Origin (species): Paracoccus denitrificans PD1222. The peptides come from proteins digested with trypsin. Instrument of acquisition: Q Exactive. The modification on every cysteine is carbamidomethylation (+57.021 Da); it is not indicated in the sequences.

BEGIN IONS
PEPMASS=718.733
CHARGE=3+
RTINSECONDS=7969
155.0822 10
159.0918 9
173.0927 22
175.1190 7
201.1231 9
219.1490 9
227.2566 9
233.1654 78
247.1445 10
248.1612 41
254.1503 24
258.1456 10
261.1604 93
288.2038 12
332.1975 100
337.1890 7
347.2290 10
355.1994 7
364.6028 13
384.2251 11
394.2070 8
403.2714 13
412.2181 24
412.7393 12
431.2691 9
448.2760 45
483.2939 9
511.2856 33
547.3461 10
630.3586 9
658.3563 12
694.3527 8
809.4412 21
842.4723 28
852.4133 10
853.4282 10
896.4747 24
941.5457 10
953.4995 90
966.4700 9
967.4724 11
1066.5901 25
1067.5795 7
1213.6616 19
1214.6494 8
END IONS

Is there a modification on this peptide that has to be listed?
No, there is none to report.

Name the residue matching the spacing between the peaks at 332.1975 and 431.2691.
Observed difference: 99.0716. Matching residue: valine (V). Residue mass: 99.0684.

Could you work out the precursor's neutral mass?
With 1.00728 as the proton mass, (m/z − 1.00728) × 3 = 2153.177 Da.

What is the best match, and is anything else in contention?
  IFAVPGVTGVFLGSDFVTVTK	0.99

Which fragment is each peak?
| m/z | ion |
|---|---|
| 248.1612 | y(2) |
| 347.2290 | y(3) |
| 448.2760 | y(4) |
| 547.3461 | y(5) |
| 809.4412 | y(7) |
| 896.4747 | y(8) |
| 953.4995 | y(9) |
| 1066.5901 | y(10) |
| 1213.6616 | y(11) |
| 261.1604 | b(2) |
| 332.1975 | b(3) |
| 431.2691 | b(4) |
| 842.4723 | b(9) |
| 941.5457 | b(10) |
| 233.1654 | a(2) |
| 403.2714 | a(4) |
| 155.0822 | int. PG |
| 201.1231 | int. VT |
| 219.1490 | int. VF-CO |
| 247.1445 | int. VF |
| 254.1503 | int. VPG |
| 258.1456 | int. GVT |
| 355.1994 | int. PGVT |
| 412.2181 | int. PGVTG |
| 511.2856 | int. PGVTGV |

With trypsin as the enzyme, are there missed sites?
No.

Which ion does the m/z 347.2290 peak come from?
m/z 347.2290 corresponds to y(3), i.e. the last 3 residues (VTK), charge 1+.

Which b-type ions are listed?
b2, b3, b4, b9 and b10.